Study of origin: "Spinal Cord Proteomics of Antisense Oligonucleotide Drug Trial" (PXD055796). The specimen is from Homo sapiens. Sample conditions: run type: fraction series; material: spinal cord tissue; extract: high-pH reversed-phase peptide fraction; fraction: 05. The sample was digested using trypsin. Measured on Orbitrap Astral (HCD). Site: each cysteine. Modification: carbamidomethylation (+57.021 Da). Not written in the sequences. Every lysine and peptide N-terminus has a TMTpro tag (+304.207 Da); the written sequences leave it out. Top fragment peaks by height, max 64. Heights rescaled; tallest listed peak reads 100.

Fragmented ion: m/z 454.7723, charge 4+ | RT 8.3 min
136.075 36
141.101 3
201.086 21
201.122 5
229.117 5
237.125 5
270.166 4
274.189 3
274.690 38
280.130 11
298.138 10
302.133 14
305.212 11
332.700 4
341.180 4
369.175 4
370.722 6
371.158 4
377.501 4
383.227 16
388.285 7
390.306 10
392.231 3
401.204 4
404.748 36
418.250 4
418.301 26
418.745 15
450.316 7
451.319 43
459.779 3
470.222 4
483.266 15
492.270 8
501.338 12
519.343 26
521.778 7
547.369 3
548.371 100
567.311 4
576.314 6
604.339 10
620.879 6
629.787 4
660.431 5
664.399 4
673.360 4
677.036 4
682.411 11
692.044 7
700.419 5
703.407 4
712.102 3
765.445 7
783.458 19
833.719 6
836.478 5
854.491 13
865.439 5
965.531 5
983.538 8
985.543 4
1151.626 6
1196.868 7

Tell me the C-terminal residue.
Lysine, symbol K.

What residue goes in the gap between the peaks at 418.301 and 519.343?
The spacing comes out at 101.042. That corresponds to threonine (T), residue mass 101.048.

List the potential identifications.
1. LTYTAEVSVPK: 99%

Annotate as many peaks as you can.
immonium Y = 136.075, AE internal = 201.086, EV-CO internal = 201.122, EV internal = 229.117, y2++ = 274.690, TAE internal = 302.133, cleaved tag = 305.212, VSVP internal = 383.227, a1 = 390.306, TAEV internal = 401.204, b1 = 418.301, y1 = 451.319, b2-H2O = 501.338, b2 = 519.343, y2 = 548.371, b3-H2O = 664.399, b3 = 682.411, b4-H2O = 765.445, b4 = 783.458, b5-H2O = 836.478, b5 = 854.491, b6-H2O = 965.531, b6 = 983.538, b8-H2O = 1151.626